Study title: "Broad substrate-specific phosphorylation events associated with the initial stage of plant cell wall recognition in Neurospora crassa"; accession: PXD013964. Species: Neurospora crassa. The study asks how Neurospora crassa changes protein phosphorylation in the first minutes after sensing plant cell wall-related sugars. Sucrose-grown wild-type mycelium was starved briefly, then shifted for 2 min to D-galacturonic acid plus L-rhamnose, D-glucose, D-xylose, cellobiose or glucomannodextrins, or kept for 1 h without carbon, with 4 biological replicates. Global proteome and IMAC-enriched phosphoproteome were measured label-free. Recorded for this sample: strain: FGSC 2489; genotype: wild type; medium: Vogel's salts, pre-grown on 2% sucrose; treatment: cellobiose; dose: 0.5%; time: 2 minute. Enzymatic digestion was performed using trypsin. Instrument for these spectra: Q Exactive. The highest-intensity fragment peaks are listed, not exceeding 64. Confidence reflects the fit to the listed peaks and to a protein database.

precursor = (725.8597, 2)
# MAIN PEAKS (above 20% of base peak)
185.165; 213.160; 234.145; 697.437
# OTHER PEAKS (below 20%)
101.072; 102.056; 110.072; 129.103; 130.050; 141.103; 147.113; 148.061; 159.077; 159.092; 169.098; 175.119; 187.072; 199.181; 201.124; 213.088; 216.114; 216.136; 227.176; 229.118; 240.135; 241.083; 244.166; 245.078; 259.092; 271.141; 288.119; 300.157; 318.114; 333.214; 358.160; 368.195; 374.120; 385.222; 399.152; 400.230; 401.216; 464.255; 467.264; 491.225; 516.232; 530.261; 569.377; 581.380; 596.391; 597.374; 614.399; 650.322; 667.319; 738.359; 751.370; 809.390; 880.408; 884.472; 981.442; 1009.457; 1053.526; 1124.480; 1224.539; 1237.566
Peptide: ILGWGDAAHEPER
Certainty: secure
Mods: none; Elemental formula: C64H95N19O20; Calculated mass: 1449.7001 Da; Bonds covered: 8 of 12; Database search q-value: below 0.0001; Protein match: acetyl-CoA C-acetyltransferase (NCU02571, Q7SHP4); Protein positions: 281-293; Neutral mass: 1449.705 Da
Peak annotations:
a2 199.18
y9 981.44
y3 401.22
y7 809.39
imm. W 159.09
imm. E 102.06
y1 175.12
y11 1224.54
y5 667.32
y6 738.36
b2 227.18
y9++ 491.23
imm. H 110.07
y4 530.26
Probably mixed in: LVLDEETGEMVSK, 2+, precursor 725.36. Ions: y1 147.11, b2 213.16, y2 234.15, y3 333.21, y4 464.26, y6 650.32, y7 751.37, y8 880.41, y9 1009.46, y10 1124.48, y11 1237.57